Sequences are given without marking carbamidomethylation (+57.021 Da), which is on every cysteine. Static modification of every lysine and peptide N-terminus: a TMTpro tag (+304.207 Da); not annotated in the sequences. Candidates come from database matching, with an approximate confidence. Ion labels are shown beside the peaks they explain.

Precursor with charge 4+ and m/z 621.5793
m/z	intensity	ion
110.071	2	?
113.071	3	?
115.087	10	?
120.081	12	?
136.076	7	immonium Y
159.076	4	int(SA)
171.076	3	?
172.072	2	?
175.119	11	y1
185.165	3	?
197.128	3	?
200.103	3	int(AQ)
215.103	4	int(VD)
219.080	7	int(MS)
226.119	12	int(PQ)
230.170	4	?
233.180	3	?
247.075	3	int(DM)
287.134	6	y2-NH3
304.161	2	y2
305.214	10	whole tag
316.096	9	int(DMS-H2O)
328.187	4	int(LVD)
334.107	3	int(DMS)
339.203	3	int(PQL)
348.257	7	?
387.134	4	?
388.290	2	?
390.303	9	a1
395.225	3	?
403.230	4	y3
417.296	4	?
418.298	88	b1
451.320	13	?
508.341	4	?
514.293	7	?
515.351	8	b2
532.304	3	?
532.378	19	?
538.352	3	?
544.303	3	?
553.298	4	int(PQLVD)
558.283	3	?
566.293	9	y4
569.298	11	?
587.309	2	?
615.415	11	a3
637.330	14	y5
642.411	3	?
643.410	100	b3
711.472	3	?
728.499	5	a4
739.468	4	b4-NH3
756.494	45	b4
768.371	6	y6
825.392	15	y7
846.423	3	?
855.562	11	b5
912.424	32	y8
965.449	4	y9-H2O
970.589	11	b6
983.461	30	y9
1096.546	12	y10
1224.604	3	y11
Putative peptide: LPQLVDMSAQIASGMAYVER
Conf.: confident
Precursor error: -0.1 ppm | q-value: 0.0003 | Neutral mass: 2482.288 Da | Order not shown by the fragments: M7-A9

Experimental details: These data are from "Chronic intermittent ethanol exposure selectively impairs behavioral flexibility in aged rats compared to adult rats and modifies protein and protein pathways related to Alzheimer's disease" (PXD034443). Species sampled: Rattus norvegicus. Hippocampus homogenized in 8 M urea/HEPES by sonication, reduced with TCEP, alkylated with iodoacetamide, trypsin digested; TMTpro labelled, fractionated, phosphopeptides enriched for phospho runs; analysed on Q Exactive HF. Experimental condition: material: hippocampus; time: aged (70 weeks old at start); tmt mix: ethanol gavage and water gavage rats; fraction: 15. Digestion protease: trypsin. Mass spectrometer: Q Exactive HF.